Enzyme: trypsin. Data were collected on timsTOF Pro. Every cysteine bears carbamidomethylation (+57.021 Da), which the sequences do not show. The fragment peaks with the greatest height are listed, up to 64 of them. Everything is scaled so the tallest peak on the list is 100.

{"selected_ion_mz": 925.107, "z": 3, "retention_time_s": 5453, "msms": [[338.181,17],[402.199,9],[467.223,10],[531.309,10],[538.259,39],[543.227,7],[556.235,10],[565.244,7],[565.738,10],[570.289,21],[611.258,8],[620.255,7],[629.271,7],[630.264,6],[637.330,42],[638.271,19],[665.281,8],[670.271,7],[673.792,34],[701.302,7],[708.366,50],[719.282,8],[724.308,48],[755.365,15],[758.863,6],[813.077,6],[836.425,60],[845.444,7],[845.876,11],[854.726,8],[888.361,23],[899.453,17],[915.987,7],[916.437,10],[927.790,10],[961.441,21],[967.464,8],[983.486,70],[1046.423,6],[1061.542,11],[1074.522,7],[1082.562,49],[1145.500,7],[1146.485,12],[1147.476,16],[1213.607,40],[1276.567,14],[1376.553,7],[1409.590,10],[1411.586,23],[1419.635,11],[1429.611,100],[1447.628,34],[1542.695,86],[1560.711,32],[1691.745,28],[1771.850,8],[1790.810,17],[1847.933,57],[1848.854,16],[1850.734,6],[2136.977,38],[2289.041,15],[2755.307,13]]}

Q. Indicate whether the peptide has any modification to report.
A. Yes, modified as follows: cyclisation to pyroglutamate on the N-terminus.

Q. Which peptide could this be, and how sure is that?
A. [-17.0265]-QQAHYGGYGTTQATIMVFQAVAEYR
Conf.: 99%

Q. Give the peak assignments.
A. 1429.611: b14-H2O; 1542.695: b15-H2O; 983.486: y8; 836.425: y7; 708.366: y6; 1082.562: y9; 724.308: b14(2+); 637.330: y5; 1213.607: y10; 538.259: y4; 2136.977: b20; 673.792: b13(2+); 1447.628: b14; 1560.711: b15; 1691.745: b16; 888.361: b8; 638.271: b12(2+); 338.181: y2; 1790.810: b17; 1147.476: b11; 2289.041: b22-H2O; 565.738: b11-NH3(2+); 467.223: y3; 402.199: int(TTQA); 611.258: b5; 665.281: b13-NH3(2+); 629.271: b12-H2O(2+); 565.244: b11-H2O(2+); 1046.423: b10

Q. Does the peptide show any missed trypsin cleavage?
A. Zero missed sites.

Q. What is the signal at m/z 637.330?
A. The ion y5 accounts for m/z 637.330: the last 5 residues (VAEYR), charge 1+.